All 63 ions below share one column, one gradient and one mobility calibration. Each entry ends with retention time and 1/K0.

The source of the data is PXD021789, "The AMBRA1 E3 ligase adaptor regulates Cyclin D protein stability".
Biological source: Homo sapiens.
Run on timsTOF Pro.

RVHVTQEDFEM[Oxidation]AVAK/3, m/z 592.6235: 13.2 min, 1/K0 0.873
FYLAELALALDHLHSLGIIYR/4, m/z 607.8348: 40.4 min, 1/K0 0.876
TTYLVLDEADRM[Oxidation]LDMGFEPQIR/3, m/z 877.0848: 29.1 min, 1/K0 1.112
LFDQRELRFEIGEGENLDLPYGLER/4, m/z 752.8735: 29.8 min, 1/K0 0.910
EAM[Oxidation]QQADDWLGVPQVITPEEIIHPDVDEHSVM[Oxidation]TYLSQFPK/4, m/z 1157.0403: 36.7 min, 1/K0 1.173
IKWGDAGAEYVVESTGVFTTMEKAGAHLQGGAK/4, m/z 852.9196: 29.9 min, 1/K0 1.074
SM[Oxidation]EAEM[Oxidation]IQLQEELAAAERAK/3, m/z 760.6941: 21.9 min, 1/K0 1.004
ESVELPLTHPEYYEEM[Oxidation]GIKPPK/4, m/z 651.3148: 21.9 min, 1/K0 0.943
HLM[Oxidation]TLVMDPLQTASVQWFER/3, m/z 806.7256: 31.7 min, 1/K0 0.956
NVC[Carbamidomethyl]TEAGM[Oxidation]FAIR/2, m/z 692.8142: 17.4 min, 1/K0 0.972
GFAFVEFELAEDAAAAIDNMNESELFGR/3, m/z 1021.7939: 45.3 min, 1/K0 1.089
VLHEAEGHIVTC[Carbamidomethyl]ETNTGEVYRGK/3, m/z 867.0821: 11.9 min, 1/K0 1.055
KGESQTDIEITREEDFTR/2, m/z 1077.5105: 14.5 min, 1/K0 1.194
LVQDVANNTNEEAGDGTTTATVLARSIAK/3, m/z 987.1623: 21.7 min, 1/K0 1.199
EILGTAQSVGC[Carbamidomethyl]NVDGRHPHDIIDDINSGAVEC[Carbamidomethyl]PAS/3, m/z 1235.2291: 22.6 min, 1/K0 1.196
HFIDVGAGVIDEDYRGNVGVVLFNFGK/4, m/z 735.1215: 32.5 min, 1/K0 1.024
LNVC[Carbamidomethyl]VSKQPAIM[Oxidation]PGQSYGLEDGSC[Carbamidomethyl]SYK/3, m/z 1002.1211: 19.6 min, 1/K0 1.054
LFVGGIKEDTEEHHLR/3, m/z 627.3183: 13.6 min, 1/K0 0.920
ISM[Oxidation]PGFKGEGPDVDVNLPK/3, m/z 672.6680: 19.6 min, 1/K0 0.878
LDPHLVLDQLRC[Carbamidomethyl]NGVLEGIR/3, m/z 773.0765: 29.6 min, 1/K0 0.932
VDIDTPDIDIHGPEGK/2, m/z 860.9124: 19.4 min, 1/K0 1.093
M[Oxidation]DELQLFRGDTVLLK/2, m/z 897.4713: 25.8 min, 1/K0 1.168
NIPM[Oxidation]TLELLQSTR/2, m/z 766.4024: 24.9 min, 1/K0 1.020
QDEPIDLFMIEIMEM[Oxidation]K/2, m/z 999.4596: 38.6 min, 1/K0 1.182
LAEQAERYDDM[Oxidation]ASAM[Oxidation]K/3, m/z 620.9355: 8.1 min, 1/K0 0.878
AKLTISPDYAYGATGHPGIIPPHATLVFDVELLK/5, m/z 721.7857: 31.5 min, 1/K0 1.023
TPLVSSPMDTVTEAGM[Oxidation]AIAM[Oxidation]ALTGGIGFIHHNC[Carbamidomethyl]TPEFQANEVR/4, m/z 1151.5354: 41.3 min, 1/K0 1.204
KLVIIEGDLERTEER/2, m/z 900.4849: 16.7 min, 1/K0 1.149
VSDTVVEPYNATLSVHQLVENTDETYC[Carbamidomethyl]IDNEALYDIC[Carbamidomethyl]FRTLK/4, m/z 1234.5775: 34.3 min, 1/K0 1.244
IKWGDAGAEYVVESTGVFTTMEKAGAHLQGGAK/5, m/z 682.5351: 29.9 min, 1/K0 0.970
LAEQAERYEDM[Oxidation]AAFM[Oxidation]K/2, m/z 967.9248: 14.2 min, 1/K0 1.186
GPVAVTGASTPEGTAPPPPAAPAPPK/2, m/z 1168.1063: 17.7 min, 1/K0 1.237
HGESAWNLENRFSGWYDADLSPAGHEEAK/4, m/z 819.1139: 24.1 min, 1/K0 1.063
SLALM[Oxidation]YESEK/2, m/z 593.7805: 13.3 min, 1/K0 0.912
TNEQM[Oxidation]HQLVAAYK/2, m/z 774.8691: 8.8 min, 1/K0 1.018
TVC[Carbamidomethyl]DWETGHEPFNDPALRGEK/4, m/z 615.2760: 18.4 min, 1/K0 0.899
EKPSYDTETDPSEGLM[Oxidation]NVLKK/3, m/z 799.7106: 17.9 min, 1/K0 1.020
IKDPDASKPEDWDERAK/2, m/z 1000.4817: 8.8 min, 1/K0 1.144
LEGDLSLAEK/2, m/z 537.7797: 14.0 min, 1/K0 0.860
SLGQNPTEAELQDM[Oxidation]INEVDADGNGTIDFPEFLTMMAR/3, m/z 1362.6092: 39.9 min, 1/K0 1.230
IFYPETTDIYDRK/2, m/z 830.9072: 18.3 min, 1/K0 1.114
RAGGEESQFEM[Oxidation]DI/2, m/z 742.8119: 15.0 min, 1/K0 0.976
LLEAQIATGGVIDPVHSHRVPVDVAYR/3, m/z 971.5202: 22.7 min, 1/K0 1.099
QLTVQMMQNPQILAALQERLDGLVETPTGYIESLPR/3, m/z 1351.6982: 40.9 min, 1/K0 1.220
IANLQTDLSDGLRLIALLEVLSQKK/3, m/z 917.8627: 44.6 min, 1/K0 1.150
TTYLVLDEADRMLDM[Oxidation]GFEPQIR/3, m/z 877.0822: 32.7 min, 1/K0 0.976
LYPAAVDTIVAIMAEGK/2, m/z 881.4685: 37.3 min, 1/K0 1.114
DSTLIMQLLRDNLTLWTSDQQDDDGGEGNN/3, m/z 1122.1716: 42.6 min, 1/K0 1.094
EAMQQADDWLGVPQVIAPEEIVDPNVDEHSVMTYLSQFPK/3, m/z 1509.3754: 40.2 min, 1/K0 1.247
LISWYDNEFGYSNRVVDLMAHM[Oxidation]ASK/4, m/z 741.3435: 29.1 min, 1/K0 0.975
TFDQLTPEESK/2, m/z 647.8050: 12.6 min, 1/K0 0.931
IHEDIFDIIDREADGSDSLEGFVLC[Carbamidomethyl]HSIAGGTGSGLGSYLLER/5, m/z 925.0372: 38.1 min, 1/K0 0.932
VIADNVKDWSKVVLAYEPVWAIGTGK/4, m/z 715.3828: 34.3 min, 1/K0 0.978
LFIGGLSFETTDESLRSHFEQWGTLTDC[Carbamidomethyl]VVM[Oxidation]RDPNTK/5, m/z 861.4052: 33.2 min, 1/K0 1.069
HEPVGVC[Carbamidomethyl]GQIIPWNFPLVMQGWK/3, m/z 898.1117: 36.7 min, 1/K0 1.010
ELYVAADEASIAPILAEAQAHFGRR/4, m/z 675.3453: 32.6 min, 1/K0 0.940
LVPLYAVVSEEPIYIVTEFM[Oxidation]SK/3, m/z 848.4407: 41.6 min, 1/K0 0.984
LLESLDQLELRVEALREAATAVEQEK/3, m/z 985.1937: 35.7 min, 1/K0 1.200
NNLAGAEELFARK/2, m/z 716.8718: 18.7 min, 1/K0 1.046
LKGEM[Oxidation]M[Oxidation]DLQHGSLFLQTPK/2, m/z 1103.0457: 17.7 min, 1/K0 1.249
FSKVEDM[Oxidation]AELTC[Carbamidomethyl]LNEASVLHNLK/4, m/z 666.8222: 23.2 min, 1/K0 0.913
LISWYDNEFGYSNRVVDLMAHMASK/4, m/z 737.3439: 33.2 min, 1/K0 0.974
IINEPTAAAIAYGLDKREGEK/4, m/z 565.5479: 20.5 min, 1/K0 0.862